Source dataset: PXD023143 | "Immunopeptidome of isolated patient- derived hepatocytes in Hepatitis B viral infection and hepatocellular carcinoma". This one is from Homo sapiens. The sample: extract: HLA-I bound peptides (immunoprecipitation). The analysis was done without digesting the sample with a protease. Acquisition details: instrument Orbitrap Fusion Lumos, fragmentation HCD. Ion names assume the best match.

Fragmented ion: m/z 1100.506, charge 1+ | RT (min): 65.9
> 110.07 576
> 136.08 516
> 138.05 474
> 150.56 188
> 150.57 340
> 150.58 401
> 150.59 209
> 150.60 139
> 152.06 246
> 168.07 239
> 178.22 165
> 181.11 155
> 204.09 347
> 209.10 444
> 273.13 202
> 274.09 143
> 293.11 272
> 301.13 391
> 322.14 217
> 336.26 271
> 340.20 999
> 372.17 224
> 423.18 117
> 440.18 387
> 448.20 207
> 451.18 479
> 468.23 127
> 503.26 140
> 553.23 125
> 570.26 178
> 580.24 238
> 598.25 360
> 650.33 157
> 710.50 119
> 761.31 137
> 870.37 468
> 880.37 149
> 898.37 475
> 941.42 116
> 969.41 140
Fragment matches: 110.07 (imm H), 136.08 (imm Y), 181.11 (internal-HA-28), 209.10 (internal-HA), 273.13 (internal-YH-28), 293.11 (internal-YE), 301.13 (internal-YH), 322.14 (b3), 340.20 (y3), 372.17 (internal-YHA), 423.18 (a4), 440.18 (internal-YEF), 448.20 (internal-FYH), 451.18 (b4), 503.26 (y4), 570.26 (a5), 580.24 (b5-18), 598.25 (b5), 650.33 (y5), 761.31 (b6), 870.37 (a7), 880.37 (b7-18), 898.37 (b7), 941.42 (a8), 969.41 (b8)
Rank 1: SAYEFYHAL
Assignment confidence: high, 99%
Molecular formula: C53H69N11O15 | Bonds covered: 6 of 8 | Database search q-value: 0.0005